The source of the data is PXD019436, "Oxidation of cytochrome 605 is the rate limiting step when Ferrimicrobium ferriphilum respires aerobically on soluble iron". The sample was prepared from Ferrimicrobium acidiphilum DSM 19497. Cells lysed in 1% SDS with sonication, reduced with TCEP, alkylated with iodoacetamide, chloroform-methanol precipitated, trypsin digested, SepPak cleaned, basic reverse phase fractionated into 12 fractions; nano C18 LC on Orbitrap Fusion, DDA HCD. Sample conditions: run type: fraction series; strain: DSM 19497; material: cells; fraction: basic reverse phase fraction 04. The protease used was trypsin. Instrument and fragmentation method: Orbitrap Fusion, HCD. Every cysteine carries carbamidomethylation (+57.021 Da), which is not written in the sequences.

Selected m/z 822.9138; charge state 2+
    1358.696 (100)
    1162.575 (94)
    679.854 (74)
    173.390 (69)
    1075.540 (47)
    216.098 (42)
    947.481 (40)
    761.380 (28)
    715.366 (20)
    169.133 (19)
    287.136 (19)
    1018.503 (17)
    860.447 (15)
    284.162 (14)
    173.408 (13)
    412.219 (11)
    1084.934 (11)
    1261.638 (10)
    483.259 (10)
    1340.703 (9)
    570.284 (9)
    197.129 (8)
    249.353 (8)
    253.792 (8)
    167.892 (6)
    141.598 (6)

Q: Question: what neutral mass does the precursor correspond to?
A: (m/z − 1.00728) × 2 = 1643.813 Da.

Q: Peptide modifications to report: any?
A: None to report.

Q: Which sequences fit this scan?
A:
#1 SGAAPVSGASVGQVNESK	99%

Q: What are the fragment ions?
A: 761.380 -> y7; 860.447 -> y8 +V; 947.481 -> y9 +S; 1075.540 -> y11 +GA; 1162.575 -> y12 +S; 1261.638 -> y13 +V; 1358.696 -> y14 +P; 679.854 -> y14^2; 715.366 -> y15^2 +A; 216.098 -> b3 +SGA; 287.136 -> b4 +A; 483.259 -> b6 +PV; 570.284 -> b7 +S; 169.133 -> internal PV-28; 197.129 -> internal PV; 284.162 -> internal PVS; 412.219 -> internal PVSGA

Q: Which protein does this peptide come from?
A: Uncharacterized protein (FEAC_09070, A0A0D8FVZ7), residues 31 to 48.

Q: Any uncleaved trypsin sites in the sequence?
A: The peptide contains none.

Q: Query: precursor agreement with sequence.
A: The theoretical value, m/z 822.9130, yields a relative error of +1.0 ppm.

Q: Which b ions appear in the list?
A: b3, b4, b6 and b7.